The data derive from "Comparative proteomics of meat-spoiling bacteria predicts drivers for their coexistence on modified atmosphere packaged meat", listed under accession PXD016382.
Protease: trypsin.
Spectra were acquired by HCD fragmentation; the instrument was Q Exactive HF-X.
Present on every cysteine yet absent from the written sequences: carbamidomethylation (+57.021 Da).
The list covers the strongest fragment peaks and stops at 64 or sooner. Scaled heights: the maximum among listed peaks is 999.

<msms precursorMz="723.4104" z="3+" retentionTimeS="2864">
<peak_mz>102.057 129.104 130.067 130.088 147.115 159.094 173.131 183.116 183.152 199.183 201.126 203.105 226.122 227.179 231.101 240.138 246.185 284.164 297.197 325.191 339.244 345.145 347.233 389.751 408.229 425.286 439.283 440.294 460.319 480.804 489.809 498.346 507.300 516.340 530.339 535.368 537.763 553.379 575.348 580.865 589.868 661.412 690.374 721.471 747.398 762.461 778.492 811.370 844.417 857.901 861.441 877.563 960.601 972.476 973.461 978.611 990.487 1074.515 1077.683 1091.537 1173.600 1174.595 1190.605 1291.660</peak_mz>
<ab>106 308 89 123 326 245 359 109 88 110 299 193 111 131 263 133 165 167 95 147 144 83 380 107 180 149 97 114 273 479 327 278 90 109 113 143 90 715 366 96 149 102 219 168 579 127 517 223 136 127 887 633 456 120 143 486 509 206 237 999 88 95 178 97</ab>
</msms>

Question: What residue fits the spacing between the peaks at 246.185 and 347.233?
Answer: Gap: 101.048 | Match: threonine (T) | Residue mass: 101.048

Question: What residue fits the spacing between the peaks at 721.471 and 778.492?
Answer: Here the gap is 57.021, a match for glycine (G) with its residue mass of 57.021.

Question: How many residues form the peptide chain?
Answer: Its length is 21 residues.

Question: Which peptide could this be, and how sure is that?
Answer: KPITIPAGVTVTENGN[+0.9840]DITVK [firm]

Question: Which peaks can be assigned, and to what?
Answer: 102.057: imm. E | 129.104: y1-H2O+ | 130.088: y1-NH3+ | 147.115: y1+ | 173.131: internal-VT-CO | 183.116: internal-VT-H2O | 201.126: internal-VT | 203.105: internal-TE-CO | 226.122: internal-PAG | 231.101: internal-TE | 246.185: y2+ | 325.191: internal-PAGV | 339.244: b3+ | 345.145: internal-TEN | 347.233: y3+ | 389.751: b8++ | 439.283: b9++ | 440.294: b4+ | 460.319: y4+ | 480.804: b10-H2O++ | 489.809: b10++ | 530.339: b11-H2O++ | 535.368: b5-H2O+ | 537.763: y10-NH3++ | 553.379: b5+ | 575.348: y5+ | 580.865: b12-H2O++ | 589.868: b12++ | 690.374: y6+ | 721.471: b7+ | 747.398: y7+ | 778.492: b8+ | 844.417: y8-NH3+ | 861.441: y8+ | 877.563: b9+ | 960.601: b10-H2O+ | 972.476: y9-H2O+ | 973.461: y9-NH3+ | 978.611: b10+ | 990.487: y9+ | 1074.515: y10-NH3+ | 1077.683: b11+ | 1091.537: y10+ | 1190.605: y11+ | 1291.660: y12+

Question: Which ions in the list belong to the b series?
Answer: b3, b4, b5, b7, b8, b9, b10, b11 and b12.

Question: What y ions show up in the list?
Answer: y1, y2, y3, y4, y5, y6, y7, y8, y9, y10, y11 and y12.

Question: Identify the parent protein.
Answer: Large ribosomal subunit protein uL6 (rplF, A0A2R7ZUG4, Carnobacterium divergens), residues 7 to 27.

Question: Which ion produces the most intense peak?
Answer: The peak at m/z 1091.537 is y10+: the last 10 residues (TENGNDITVK), charge 1+.